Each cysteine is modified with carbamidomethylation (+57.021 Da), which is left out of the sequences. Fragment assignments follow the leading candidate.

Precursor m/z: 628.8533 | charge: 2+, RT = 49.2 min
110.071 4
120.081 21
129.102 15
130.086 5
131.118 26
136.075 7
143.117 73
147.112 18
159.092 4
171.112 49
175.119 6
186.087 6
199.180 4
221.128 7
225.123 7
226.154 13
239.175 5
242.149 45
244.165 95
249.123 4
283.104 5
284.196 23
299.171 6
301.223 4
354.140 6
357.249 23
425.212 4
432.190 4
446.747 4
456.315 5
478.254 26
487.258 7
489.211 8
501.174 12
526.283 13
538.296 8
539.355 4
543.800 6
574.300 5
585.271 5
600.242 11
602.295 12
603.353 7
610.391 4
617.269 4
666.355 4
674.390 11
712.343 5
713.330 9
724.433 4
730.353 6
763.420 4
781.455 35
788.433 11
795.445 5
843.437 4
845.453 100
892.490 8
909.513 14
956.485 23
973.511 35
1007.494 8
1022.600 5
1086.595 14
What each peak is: 147.112 y1 +K | 244.165 y2 +P | 357.249 y3 +L | 456.315 y4 +V | 603.353 y5 +M(+15.99) | 674.390 y6 +A | 788.433 y7 +N | 845.453 y8 +G | 973.511 y9 +Q | 487.258 y9(2+) | 1086.595 y10 +L | 543.800 y10(2+) | 171.112 b2 +GI | 284.196 b3 +L | 129.102 y1-18 | 130.086 y1-17 | 226.154 y2-18 | 539.355 y5-64 | 610.391 y6-64 | 724.433 y7-64 | 781.455 y8-64 | 909.513 y9-64 | 956.485 y9-17 | 1022.600 y10-64 | 143.117 a2 | 186.087 internal QG | 242.149 internal LQ | 299.171 internal LQG | 432.190 internal NAM(+15.99)V
Proposed peptide: GILQGNAM(+15.99)VLPK, 50%; alternatively GIIQGNAM(+15.99)VLPK, 50%
Precursor neutral mass: 1255.692 Da

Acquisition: Digest: trypsin. Fragment spectra were generated by HCD and measured on Orbitrap Exploris 480.